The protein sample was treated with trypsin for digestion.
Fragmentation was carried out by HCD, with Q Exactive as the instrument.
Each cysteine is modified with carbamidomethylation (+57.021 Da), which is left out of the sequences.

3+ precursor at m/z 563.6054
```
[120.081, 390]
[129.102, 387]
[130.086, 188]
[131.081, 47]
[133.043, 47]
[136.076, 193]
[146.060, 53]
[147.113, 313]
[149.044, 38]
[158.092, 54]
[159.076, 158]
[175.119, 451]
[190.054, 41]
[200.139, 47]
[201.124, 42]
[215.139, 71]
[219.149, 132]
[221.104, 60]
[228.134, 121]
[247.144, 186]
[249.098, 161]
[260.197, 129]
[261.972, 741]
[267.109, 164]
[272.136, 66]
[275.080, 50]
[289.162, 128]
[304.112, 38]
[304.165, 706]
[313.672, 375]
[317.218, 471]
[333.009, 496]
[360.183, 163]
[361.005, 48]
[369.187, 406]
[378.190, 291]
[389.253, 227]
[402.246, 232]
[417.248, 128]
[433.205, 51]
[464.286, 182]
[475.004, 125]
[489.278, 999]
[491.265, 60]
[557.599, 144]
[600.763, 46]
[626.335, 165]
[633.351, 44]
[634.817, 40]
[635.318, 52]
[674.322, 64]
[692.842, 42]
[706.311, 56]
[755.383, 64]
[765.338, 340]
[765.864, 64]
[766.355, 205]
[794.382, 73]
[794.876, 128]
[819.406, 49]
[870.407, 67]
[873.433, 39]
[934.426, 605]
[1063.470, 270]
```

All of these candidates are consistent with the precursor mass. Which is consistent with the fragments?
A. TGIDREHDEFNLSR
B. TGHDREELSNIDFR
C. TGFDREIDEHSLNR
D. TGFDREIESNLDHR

Candidate C: TGFDREIDEHSLNR.

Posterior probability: 0.99
Identified fragments: {"F immonium": 120.081, "a2": 131.081, "y1-NH3": 158.092, "b2": 159.076, "y1": 175.119, "internal LN-CO": 200.139, "internal SL": 201.124, "internal LN": 228.134, "internal EH-H2O": 249.098, "internal EH": 267.109, "y2-NH3": 272.136, "y2": 289.162, "y5^2": 313.672, "y6-H2O^2": 369.187, "y6^2": 378.190, "y3": 402.246, "y4": 489.278, "prec-H2O^3": 557.599, "b10^2": 600.763, "y5": 626.335, "y10^2": 634.817, "y10^2 iso1": 635.318, "b6": 706.311, "y6": 755.383, "y12^2": 765.864, "y13^2": 794.382, "b7": 819.406, "y7": 870.407, "b8": 934.426, "b9": 1063.470}